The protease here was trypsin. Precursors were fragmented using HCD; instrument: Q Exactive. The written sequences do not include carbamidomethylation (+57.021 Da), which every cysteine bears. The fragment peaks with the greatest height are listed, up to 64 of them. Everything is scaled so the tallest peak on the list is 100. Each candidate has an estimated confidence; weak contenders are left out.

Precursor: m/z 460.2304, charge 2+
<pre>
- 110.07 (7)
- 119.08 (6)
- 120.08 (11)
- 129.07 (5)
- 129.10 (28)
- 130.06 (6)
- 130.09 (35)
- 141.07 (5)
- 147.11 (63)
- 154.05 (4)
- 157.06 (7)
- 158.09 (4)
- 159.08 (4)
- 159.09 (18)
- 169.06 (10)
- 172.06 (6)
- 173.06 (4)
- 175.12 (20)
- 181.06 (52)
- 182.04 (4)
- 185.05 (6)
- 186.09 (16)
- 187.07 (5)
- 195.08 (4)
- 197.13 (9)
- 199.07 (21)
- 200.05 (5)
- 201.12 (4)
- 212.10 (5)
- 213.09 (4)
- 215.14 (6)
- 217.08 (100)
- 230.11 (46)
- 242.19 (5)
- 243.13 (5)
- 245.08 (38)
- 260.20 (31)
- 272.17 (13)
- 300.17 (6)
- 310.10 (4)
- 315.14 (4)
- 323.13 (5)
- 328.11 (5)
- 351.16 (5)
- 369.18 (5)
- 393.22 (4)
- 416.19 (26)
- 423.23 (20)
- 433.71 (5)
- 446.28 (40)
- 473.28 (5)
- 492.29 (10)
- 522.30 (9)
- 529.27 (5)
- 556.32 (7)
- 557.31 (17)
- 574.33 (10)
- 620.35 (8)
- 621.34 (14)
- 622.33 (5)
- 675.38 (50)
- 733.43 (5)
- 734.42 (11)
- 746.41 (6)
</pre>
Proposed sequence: DETQWLK [99%]
Mass error: +1.7 ppm
Bond coverage: 5 of 6
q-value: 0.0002
What each peak is: 147.11 [y1+], 260.20 [y2+], 446.28 [y3+], 574.33 [y4+], 675.38 [y5+], 245.08 [b2+], 129.10 [y1-H2O+], 130.09 [y1-NH3+], 242.19 [y2-H2O+], 556.32 [y4-H2O+], 557.31 [y4-NH3+], 328.11 [b3-H2O+], 217.08 [a2+], 212.10 [int(TQ-H2O)], 230.11 [int(TQ)], 272.17 [int(WL-CO)], 300.17 [int(WL)], 315.14 [int(QW)], 416.19 [int(TQW)], 529.27 [int(TQWL)], 159.09 [immonium W]